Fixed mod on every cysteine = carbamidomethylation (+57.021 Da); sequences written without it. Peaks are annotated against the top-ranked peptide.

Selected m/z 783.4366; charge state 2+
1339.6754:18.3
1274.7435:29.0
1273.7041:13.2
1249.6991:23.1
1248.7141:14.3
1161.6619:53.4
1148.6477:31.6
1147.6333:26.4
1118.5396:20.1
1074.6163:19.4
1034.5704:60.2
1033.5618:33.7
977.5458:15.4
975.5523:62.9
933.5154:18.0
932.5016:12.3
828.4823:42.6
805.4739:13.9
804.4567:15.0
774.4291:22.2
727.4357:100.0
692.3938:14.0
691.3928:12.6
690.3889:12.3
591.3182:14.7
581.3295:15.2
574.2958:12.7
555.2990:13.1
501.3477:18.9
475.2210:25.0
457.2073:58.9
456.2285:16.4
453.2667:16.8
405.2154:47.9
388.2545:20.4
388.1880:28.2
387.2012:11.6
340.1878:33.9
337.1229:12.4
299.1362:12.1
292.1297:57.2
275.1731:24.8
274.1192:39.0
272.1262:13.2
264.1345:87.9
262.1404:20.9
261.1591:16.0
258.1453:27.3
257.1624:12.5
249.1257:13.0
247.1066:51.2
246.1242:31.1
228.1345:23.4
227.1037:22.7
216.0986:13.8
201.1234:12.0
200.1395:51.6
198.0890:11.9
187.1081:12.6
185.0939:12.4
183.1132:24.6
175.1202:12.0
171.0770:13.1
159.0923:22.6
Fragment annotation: [(275.1731, "y2"), (388.2545, "y3"), (501.3477, "y4"), (727.4357, "y6"), (828.4823, "y7"), (975.5523, "y8"), (1074.6163, "y9"), (1161.6619, "y10"), (581.3295, "y10++"), (1274.7435, "y11"), (292.1297, "b2"), (405.2154, "b3"), (591.3182, "b5"), (257.1624, "y2-H2O"), (258.1453, "y2-NH3"), (274.1192, "b2-H2O"), (387.2012, "b3-H2O"), (388.1880, "b3-NH3"), (475.2210, "b4-NH3"), (574.2958, "b5-NH3"), (1273.7041, "b11-H2O"), (264.1345, "a2"), (774.4291, "prec-H2O++"), (183.1132, "int. LS-H2O"), (187.1081, "int. SV"), (201.1234, "int. LS"), (227.1037, "int. PE"), (249.1257, "int. FT"), (340.1878, "int. PEL")]
Best candidate: QYLSVFTPELLQK (very strong, 99%)
PTMs: none | Chemical formula: C74H116N16O21 | Monoisotopic mass: 1564.8501 Da | Precursor mass error: +5.5 ppm | Share of listed intensity explained: 54% | Bonds covered: 9 of 12 | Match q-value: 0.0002

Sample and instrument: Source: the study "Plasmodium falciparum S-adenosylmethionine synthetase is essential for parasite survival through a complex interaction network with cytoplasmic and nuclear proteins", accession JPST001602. The sample: organism: Plasmodium falciparum; strain: NF54; extract: streptavidin pull-down of biotinylated proteins; method: nanoLC-MS/MS Orbitrap Exploris 480 DDA positive mode. The sample was digested using trypsin. Fragmentation technique: HCD.